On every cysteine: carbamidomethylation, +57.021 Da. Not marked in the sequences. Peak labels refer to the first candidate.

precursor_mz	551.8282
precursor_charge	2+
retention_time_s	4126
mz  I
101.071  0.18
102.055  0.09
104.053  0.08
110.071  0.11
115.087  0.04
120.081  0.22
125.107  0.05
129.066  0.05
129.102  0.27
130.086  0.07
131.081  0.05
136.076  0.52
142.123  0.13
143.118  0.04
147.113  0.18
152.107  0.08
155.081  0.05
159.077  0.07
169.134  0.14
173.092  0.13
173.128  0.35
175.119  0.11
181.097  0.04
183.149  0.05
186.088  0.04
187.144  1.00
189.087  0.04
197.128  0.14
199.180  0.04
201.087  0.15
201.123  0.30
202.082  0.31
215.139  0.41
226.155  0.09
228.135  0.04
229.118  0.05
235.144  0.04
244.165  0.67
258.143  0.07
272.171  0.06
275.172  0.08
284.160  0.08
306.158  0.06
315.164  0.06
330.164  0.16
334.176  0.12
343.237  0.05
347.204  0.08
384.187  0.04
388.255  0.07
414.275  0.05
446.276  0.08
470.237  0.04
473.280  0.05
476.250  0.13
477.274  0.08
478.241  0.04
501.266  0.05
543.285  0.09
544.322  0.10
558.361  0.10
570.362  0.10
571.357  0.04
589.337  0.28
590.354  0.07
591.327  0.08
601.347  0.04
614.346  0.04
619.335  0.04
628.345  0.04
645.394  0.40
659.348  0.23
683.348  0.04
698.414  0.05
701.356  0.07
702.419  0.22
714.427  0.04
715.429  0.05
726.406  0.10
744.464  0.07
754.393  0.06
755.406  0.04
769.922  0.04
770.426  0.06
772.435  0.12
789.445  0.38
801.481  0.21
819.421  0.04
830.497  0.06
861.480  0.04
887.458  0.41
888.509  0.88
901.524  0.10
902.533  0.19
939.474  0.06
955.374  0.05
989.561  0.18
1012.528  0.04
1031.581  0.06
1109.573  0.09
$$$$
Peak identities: 147.113 is y1, 275.172 is y2, 388.255 is y3, 558.361 is y5, 645.394 is y6, 744.464 is y7, 801.481 is y8, 888.509 is y9, 989.561 is y10, 215.139 is b2, 129.102 is y1-H2O, 130.086 is y1-NH3, 258.143 is y2-NH3, 197.128 is b2-H2O, 284.160 is b3-H2O, 187.144 is a2, 101.071 is Imm-Q
Candidate peptides:
  LTSGVSGLLQK | almost certain
Modified residues: none; Elemental formula: C48H87N13O16; Calculated mass: 1101.6394 Da; Mass error: +2.2 ppm; Share of listed intensity explained: 33%; Observed mass: 1101.642 Da
Probably co-isolated: TLDIDAVQAR [z=2] - 175.119 is y1, 330.164 is b3, 473.280 is y4, 544.322 is y5, 659.348 is y6, 772.435 is y7, 887.458 is y8

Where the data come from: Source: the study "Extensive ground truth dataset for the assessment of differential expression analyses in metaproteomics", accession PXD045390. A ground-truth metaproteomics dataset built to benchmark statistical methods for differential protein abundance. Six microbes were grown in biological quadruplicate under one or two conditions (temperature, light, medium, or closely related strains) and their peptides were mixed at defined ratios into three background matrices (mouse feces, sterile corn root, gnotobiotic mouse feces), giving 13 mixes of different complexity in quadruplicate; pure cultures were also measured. Protease used: trypsin. The measurements used Orbitrap Exploris 480 as the mass spectrometer and HCD for fragmentation.